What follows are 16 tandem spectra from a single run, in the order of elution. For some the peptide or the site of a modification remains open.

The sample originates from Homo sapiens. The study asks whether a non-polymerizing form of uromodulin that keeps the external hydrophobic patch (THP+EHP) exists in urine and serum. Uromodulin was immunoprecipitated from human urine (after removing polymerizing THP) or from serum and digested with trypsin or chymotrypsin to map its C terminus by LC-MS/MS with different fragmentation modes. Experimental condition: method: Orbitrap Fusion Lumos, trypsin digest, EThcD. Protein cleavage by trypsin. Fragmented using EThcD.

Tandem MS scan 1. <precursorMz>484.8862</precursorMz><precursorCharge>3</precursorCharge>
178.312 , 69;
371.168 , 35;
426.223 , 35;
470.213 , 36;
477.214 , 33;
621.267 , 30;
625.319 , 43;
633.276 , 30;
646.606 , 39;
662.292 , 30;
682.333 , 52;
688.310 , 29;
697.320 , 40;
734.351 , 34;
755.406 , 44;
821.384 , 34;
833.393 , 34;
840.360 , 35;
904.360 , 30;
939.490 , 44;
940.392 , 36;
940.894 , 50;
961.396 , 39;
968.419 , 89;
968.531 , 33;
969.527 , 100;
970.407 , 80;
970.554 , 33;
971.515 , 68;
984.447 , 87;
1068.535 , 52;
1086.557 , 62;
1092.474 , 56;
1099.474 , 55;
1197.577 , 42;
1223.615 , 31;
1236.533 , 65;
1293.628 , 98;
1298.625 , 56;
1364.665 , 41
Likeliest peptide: SSPSTGSLDSGNESK
Confidence: possible
Fragment ions: 833.393 z8, 1236.533 c13

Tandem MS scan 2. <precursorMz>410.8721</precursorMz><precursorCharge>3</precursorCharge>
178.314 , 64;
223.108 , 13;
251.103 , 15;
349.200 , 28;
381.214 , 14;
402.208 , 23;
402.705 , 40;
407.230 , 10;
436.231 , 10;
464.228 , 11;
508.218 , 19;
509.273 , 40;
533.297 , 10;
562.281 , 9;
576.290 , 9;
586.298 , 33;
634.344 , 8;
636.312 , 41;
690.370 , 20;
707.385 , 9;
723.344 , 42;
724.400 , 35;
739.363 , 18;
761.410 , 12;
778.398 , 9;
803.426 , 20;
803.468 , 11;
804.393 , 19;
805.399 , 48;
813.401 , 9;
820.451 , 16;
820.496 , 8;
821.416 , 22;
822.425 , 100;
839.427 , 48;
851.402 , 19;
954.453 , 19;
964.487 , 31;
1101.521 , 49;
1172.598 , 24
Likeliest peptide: YSLQSKDDFK
Confidence: confident
PTMs: none
Error: +1.3 ppm
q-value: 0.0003
Protein's organism: Homo sapiens
Order not shown by the fragments: Y1-S2
Fragment ions: 739.363 y6, 508.218 z4, 636.312 z5, 723.344 z6, 851.402 z7, 964.487 z8, 251.103 b2, 381.214 c3, 509.273 c4, 724.400 c6, 839.427 c7, 954.453 c8, 1101.521 c9, 804.393 b7-H2O, 223.108 a2

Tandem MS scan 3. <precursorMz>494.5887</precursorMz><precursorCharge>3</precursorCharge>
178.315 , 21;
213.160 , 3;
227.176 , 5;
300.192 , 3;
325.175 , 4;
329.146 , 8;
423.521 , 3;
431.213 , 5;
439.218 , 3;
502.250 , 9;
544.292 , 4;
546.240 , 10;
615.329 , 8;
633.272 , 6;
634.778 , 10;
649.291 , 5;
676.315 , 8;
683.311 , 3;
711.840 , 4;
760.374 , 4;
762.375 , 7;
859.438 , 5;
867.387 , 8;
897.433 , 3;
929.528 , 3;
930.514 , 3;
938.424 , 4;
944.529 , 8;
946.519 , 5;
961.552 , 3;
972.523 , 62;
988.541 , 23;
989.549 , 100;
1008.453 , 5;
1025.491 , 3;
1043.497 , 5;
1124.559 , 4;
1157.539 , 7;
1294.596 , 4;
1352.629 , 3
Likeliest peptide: LDDGRWHQVEVK
Confidence: probable
PTMs: none
Error: +1.3 ppm
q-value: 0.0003
Protein's organism: Homo sapiens
Order not shown by the fragments: L1-W6, E10-K12
Fragment ions: 760.374 c6, 897.433 c7, 1025.491 c8, 1124.559 c9

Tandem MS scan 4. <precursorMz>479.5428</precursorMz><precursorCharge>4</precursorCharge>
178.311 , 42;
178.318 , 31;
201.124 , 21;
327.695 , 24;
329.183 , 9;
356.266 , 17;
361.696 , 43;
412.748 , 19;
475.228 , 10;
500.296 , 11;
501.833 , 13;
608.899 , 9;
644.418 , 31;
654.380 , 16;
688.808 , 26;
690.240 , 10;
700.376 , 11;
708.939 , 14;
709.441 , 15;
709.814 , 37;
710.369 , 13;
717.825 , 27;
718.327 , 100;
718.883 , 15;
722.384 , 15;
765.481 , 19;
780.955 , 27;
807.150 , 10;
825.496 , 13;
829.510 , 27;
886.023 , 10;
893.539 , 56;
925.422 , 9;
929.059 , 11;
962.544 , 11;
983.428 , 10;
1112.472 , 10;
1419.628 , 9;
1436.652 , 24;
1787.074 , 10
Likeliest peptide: KIPRPKPAPLTAEIQQK
Confidence: confident
PTMs: none
Error: +0.3 ppm
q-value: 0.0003
Protein's organism: Homo sapiens
Order not shown by the fragments: I2-P3, R4-P5, K6-P9, L10-T11
Fragment ions: 500.296 z4, 700.376 z6, 654.380 z12(2+), 780.955 z14(2+), 886.023 z16(2+), 356.266 c3, 501.833 c9(2+), 608.899 c11(2+), 644.418 c12(2+), 708.939 c13(2+), 765.481 c14(2+), 829.510 c15(2+), 893.539 c16(2+), 709.441 c13(2+) M+1

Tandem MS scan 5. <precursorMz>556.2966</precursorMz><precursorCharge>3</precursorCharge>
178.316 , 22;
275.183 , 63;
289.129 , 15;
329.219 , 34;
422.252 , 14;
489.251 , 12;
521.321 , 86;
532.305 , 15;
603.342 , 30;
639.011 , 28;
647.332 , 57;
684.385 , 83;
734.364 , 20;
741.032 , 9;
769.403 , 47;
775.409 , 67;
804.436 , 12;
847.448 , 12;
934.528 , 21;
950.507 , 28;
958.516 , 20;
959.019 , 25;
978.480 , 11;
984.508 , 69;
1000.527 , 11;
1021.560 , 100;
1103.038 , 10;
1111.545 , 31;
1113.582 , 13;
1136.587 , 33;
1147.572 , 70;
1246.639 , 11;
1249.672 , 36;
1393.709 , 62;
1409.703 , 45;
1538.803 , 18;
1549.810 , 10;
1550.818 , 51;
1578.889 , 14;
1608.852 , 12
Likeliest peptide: TRFVYHLSDLC[Carbamidomethyl]KK
Confidence: confident
PTMs: carbamidomethylation on C11
Error: +1.1 ppm
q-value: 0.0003
Protein's organism: Homo sapiens
Order not shown by the fragments: C11-K12
Fragment ions: 1000.527 y8, 532.305 z4, 647.332 z5, 734.364 z6, 847.448 z7, 984.508 z8, 1147.572 z9, 1246.639 z10, 1393.709 z11, 1549.810 z12, 775.409 z12(2+), 275.183 c2, 422.252 c3, 521.321 c4, 684.385 c5, 934.528 c7, 1021.560 c8, 1136.587 c9, 1249.672 c10, 769.403 c12(2+), 1550.818 z12+H

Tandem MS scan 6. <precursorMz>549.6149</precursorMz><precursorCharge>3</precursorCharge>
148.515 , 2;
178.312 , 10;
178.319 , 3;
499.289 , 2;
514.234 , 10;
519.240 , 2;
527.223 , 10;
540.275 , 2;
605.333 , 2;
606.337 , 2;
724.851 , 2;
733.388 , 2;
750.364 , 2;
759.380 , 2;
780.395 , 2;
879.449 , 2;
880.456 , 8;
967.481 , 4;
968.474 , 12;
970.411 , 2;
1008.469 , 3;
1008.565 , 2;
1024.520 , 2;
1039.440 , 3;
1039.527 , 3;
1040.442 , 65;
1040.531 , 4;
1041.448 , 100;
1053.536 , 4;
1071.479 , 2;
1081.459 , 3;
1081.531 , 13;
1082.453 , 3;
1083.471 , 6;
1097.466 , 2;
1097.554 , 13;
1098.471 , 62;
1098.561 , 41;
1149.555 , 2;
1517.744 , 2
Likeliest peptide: VVPGEEEQKFEVEK
Confidence: possible
Fragment ions: 724.851 y12(2+), 1149.555 z9, 499.289 c5, 1517.744 c13, 759.380 c13(2+)

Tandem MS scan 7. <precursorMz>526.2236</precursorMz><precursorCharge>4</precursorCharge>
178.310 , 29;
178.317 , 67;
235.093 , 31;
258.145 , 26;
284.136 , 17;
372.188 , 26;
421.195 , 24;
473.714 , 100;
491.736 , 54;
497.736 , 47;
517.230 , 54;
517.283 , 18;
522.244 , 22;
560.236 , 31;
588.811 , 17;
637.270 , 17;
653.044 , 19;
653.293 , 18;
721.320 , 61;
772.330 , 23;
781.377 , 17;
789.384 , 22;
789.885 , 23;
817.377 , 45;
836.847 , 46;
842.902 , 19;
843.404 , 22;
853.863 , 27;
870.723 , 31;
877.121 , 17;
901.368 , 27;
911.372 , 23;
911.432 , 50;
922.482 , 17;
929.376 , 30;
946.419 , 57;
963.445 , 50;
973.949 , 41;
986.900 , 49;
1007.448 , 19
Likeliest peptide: YTDYYIWHDC[Carbamidomethyl]THENGK
Confidence: probable
PTMs: carbamidomethylation on C10
Error: +0.8 ppm
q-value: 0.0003
Protein's organism: Homo sapiens
Order not shown by the fragments: Y1-T2, Y5-H12, N14-G15
Fragment ions: 772.330 z12(2+), 853.863 z13(2+), 911.372 z14(2+), 560.236 c4, 836.847 c12(2+), 901.368 c13(2+), 986.900 c15(2+)

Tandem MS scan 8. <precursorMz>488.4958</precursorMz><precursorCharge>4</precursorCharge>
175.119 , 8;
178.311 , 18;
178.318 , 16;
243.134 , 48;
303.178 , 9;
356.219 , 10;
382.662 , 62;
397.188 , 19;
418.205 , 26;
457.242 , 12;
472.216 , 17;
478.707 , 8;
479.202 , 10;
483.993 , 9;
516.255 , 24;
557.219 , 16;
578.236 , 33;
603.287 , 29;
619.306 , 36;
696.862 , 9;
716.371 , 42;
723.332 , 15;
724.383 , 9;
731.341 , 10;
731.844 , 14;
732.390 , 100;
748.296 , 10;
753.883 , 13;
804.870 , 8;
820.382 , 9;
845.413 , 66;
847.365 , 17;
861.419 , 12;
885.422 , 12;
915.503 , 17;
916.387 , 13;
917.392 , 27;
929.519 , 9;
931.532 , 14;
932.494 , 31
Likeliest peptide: GRLTVM[Oxidation]TDLEDKNEWK
Confidence: probable
PTMs: oxidation on M6
Error: +1.2 ppm
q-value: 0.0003
Protein's organism: Homo sapiens
Order not shown by the fragments: G1-R2, T4-K12, E14-K16
Fragment ions: 804.870 z13(2+), 861.419 z14(2+), 696.862 c12(2+), 753.883 c13(2+), 483.993 precursor-H2O(4+)

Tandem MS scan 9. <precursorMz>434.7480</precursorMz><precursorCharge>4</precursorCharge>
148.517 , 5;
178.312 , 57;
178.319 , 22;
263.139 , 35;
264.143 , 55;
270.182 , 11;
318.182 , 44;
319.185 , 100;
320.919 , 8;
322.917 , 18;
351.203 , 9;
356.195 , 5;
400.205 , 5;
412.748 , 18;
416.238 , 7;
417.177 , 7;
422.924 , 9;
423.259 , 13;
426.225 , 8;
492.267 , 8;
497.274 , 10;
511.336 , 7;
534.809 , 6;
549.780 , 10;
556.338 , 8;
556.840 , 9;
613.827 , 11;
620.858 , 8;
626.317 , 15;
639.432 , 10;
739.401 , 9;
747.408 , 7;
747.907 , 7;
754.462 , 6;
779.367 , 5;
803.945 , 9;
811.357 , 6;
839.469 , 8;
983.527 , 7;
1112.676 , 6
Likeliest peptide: RWHELMLDKAPVLK
Confidence: confident
PTMs: none
Error: +1.5 ppm
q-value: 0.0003
Protein's organism: Homo sapiens
Order not shown by the fragments: R1-H3, M6-L7, A10-V12
Fragment ions: 511.336 z5, 639.432 z6, 754.462 z7, 556.338 z10(2+), 620.858 z11(2+), 497.274 c3, 626.317 c4, 739.401 c5, 983.527 c7, 492.267 c7(2+), 549.780 c8(2+), 613.827 c9(2+), 747.408 c12(2+), 803.945 c13(2+), 1112.676 z10+H, 556.840 z10(2+) M+1, 747.907 c12(2+) M+1

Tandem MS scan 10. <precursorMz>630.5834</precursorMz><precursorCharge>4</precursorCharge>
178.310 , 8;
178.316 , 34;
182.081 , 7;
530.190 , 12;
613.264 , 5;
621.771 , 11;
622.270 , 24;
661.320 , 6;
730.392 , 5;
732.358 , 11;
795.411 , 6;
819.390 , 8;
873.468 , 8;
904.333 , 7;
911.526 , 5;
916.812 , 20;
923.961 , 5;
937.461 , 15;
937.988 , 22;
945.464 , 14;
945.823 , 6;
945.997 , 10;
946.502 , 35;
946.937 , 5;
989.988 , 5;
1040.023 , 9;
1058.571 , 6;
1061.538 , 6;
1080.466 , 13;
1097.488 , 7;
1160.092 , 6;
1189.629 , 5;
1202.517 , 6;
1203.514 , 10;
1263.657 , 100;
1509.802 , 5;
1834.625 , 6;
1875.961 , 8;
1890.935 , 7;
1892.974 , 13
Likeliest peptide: TALLNMDRENREQYQVVIQAK
Confidence: probable
PTMs: none
Error: +3.3 ppm
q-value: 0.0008
Protein's organism: Homo sapiens
Order not shown by the fragments: T1-M6, D7-E9, N10-R11, E12-V16, V17-Q19, A20-K21
Fragment ions: 1875.961 y15, 1189.629 z10, 730.392 z12(2+), 1061.538 c9, 989.988 c16(2+), 1160.092 c19(2+)

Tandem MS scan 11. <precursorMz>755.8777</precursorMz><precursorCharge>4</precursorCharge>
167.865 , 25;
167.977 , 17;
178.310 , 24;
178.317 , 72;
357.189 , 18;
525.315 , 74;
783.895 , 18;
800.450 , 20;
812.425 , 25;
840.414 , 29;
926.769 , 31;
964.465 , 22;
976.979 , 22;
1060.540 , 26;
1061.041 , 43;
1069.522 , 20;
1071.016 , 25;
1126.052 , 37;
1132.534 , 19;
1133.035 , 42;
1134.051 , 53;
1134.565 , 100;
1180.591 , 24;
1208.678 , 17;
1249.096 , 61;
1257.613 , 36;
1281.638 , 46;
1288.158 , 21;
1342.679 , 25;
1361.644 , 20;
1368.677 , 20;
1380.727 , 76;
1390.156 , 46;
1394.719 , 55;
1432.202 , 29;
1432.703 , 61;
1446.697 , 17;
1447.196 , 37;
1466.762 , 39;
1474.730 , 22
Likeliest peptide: LIGHSSAEC[Carbamidomethyl]ILSGNTAHWSTKPPIC[Carbamidomethyl]QR
Confidence: probable
PTMs: carbamidomethylation on C9 and carbamidomethylation on C25
Error: +2.0 ppm
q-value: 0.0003
Protein's organism: Homo sapiens
Order not shown by the fragments: G3-S5, S6-E8, C9-G13, N14-K21, P22-I24, C25-Q26
Fragment ions: 840.414 z14(2+), 1249.096 z22(2+), 926.769 z25(3+), 964.465 z26(3+), 1126.052 b21(2+), 525.315 c5, 812.425 c8, 1342.679 c13, 1134.565 c21(2+), 1288.158 c24(2+), 1432.202 c26(2+), 1432.703 c26(2+) M+1

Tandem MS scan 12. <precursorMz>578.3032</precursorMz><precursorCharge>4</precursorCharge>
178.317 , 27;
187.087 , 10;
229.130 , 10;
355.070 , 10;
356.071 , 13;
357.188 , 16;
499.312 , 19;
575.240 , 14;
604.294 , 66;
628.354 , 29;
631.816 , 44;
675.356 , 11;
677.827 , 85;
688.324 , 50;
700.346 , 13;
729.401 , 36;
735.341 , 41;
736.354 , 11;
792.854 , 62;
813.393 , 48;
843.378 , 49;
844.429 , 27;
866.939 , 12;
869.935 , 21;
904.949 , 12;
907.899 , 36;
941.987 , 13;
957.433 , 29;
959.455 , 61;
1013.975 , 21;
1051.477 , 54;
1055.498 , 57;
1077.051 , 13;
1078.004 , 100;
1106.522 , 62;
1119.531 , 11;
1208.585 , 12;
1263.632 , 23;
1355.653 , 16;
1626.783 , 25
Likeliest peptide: IKPDGSSLM[Oxidation]NIVTHGIGENGVR
Confidence: possible
Fragment ions: 675.356 z13(2+), 941.987 c18(2+), 1077.051 c21(2+)

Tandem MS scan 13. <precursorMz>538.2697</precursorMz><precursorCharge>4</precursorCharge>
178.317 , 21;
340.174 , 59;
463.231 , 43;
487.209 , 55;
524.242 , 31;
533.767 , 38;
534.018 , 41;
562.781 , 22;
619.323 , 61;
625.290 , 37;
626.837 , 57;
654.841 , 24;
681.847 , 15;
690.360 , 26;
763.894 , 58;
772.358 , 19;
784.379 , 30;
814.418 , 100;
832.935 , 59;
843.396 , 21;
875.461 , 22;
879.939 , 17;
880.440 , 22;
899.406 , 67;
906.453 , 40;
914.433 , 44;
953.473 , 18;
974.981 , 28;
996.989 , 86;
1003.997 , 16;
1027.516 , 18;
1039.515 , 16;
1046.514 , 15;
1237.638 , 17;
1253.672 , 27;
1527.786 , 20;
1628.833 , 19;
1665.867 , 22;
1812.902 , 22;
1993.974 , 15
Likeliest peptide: GAGHM[Oxidation]VPTDKPLAAFTMFSR
Confidence: confident
PTMs: oxidation on M5
Error: +2.2 ppm
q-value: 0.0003
Protein's organism: Homo sapiens
Order not shown by the fragments: G1-G3, V6-T8, K10-P11
Fragment ions: 524.242 z4, 625.290 z5, 772.358 z6, 843.396 z7, 914.433 z8, 626.837 z11(2+), 832.935 z15(2+), 906.453 z16(2+), 974.981 z17(2+), 681.847 b14(2+), 340.174 c4, 487.209 c5, 784.379 c8, 899.406 c9, 562.781 c11(2+), 1237.638 c12, 619.323 c12(2+), 654.841 c13(2+), 690.360 c14(2+), 763.894 c15(2+), 814.418 c16(2+), 879.939 c17(2+), 953.473 c18(2+), 996.989 c19(2+), 1253.672 z11+H, 1665.867 z15+H, 1812.902 z16+H, 533.767 precursor-H2O(4+), 534.018 precursor-NH3(4+), 880.440 c17(2+) M+1

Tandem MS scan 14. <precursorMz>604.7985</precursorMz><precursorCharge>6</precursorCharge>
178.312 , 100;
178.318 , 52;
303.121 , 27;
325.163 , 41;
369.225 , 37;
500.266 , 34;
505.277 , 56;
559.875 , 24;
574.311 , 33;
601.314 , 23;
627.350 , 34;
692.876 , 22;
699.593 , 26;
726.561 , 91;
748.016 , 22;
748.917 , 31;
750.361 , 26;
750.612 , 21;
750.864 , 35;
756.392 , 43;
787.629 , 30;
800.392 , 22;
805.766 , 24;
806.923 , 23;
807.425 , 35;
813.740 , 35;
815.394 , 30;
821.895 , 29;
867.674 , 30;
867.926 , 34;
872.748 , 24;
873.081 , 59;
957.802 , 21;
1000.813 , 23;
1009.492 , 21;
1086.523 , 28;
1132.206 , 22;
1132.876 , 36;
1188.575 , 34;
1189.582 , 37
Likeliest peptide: TIHMTFVPDEEVGGHQGM[Oxidation]ELFVQRPEFHALR
Confidence: probable
PTMs: oxidation on M18
Error: +0.7 ppm
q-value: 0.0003
Protein's organism: Homo sapiens
Order not shown by the fragments: T1-H3, F6-E10, E11-E19, F21-Q23, R24-P25, F27-R31
Fragment ions: 627.350 z5, 756.392 z6, 505.277 z8(2+), 748.917 z12(2+), 369.225 c3, 500.266 c4, 601.314 c5, 1188.575 c10, 748.016 c20(3+), 872.748 c23(3+), 873.081 c23(3+) M+1, 1189.582 c10 M+1

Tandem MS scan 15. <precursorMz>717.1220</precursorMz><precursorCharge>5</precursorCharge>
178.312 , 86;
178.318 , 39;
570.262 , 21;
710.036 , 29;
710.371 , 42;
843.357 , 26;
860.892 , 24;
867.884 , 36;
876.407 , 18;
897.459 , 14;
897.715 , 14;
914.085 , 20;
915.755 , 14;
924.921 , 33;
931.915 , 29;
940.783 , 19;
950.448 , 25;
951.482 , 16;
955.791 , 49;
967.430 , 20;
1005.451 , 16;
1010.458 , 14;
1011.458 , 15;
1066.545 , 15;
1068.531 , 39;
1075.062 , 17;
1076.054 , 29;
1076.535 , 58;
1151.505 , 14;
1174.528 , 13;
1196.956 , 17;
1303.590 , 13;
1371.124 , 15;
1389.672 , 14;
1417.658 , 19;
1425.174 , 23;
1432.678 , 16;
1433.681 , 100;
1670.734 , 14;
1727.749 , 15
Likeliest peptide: HMHFDGTDYGTLLSQQM[Oxidation]GM[Oxidation]VYALDHDPVENK
Confidence: possible
Fragment ions: 1010.458 y27(3+), 867.884 z15(2+), 931.915 z16(2+), 914.085 z24(3+), 570.262 c4, 843.357 c7, 860.892 c15(2+), 924.921 c16(2+), 1151.505 c30(3+)

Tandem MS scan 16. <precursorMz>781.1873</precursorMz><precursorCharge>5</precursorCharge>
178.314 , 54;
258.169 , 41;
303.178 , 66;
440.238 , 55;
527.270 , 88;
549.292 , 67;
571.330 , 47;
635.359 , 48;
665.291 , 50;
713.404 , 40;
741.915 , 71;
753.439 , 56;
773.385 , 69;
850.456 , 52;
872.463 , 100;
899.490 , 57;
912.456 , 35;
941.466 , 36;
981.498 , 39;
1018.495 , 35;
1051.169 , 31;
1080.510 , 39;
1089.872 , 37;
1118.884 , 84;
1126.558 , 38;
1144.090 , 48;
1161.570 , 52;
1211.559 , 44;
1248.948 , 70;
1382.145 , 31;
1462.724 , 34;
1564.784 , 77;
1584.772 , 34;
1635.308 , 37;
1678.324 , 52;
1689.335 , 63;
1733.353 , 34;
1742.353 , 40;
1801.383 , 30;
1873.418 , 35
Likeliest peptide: REHSLIKPYQGVGSSSM[Oxidation]PLWDFQGSTMLTSQYVR
Confidence: probable
Close rivals: REHSLIKPYQGVGSSSMPLWDFQGSTM[Oxidation]LTSQYVR, unlikely
The fragments leave the site open.
PTMs: oxidation on M17
Error: +1.9 ppm
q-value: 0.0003
Protein's organism: Homo sapiens
Order not shown by the fragments: K7-Y9, G11-V12, M17-W20, D21-T26, L28-T29
Fragment ions (first sequence): 1873.418 y33(2+), 258.169 z2, 549.292 z4, 850.456 z7, 981.498 z8, 1080.510 z18(2+), 1733.353 b31(2+), 303.178 c2, 440.238 c3, 527.270 c4, 753.439 c6, 571.330 c9(2+), 635.359 c10(2+), 713.404 c12(2+), 741.915 c13(2+), 872.463 c16(2+), 1144.090 c20(2+), 1018.495 c27(3+), 1089.872 c29(3+), 1118.884 c30(3+), 1161.570 c31(3+), 1248.948 c33(3+)